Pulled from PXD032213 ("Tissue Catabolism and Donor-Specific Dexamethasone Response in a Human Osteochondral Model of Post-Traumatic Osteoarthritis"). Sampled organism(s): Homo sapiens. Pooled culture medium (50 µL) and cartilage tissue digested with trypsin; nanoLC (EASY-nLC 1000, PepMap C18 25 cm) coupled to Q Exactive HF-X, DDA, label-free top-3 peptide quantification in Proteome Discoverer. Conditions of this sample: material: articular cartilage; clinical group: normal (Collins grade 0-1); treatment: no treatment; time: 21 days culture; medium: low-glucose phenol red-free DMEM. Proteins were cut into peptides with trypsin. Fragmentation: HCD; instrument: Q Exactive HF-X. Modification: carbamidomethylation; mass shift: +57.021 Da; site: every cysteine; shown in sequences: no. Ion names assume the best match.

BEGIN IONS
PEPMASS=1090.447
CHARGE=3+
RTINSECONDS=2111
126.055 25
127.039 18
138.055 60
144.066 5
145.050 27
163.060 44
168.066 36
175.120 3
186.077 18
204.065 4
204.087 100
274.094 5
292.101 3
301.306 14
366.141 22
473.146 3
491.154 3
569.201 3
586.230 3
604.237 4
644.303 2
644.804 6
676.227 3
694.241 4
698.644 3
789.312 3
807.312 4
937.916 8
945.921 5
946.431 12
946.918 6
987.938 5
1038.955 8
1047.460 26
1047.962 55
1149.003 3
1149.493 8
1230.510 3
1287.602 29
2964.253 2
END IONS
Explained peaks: 175.120: y1 +R; 1287.602: y10; 644.303: y10++; 491.154: b4; 604.237: b5 +I; 473.146: b4-H2O; 586.230: b5-H2O; 138.055: oxonium HexNAc fragment; 144.066: oxonium HexNAc fragment; 168.066: oxonium HexNAc-2H2O; 186.077: oxonium HexNAc-H2O; 204.087: oxonium HexNAc; 366.141: oxonium HexHexNAc; 698.644: Y1+++; 945.921: Y0++; 1047.460: Y1++; 1149.003: Y2++; 1047.962: Y1++ 13C
First choice: CNDTIPEDYETHQLR with an N-glycan of about 1378 Da, composition not settled (strong, 90%)
Neutral mass: 3268.319 Da